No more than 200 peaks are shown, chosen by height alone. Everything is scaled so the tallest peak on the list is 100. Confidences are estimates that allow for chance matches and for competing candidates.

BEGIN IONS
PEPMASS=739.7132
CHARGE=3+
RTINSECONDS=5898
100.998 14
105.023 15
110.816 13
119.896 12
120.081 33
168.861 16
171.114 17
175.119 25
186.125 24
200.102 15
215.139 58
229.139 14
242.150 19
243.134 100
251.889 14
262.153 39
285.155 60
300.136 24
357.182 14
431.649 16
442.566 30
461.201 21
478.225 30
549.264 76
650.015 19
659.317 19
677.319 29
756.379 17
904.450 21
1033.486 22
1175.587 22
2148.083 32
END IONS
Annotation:
175.12,y1 +R
262.15,y2 +S
478.23,y4 +SE
549.26,y5 +A
677.32,y6 +Q
904.45,y8 +NL
1033.49,y9 +E
1175.59,y11 +AA
243.13,b2 +LE
461.20,b4 +MS
659.32,y6-H2O
215.14,a2
171.11,int GI
200.10,int QA
242.15,int LQ
285.16,int GIN
Sequence: LEMSVVGINVAAENLQASESR
Assignment confidence: 99%
Molecular formula: C92H157N27O34S; Mass error: +3.2 ppm; Share of listed intensity explained: 65%; Backbone bonds with an ion: 10 of 20; Protein match: Flagellin (HMPREF9195_01236, A0AA87NQR5); Location: 224-244

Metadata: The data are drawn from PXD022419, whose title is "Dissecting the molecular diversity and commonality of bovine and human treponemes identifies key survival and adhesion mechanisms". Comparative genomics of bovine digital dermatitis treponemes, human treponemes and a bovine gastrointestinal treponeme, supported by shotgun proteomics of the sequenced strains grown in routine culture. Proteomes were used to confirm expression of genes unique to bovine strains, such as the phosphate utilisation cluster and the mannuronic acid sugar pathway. Recorded for this sample: organism: Treponema sp. T19; material: cell pellet. The enzyme used for digestion was trypsin. The spectra were recorded on Q Exactive.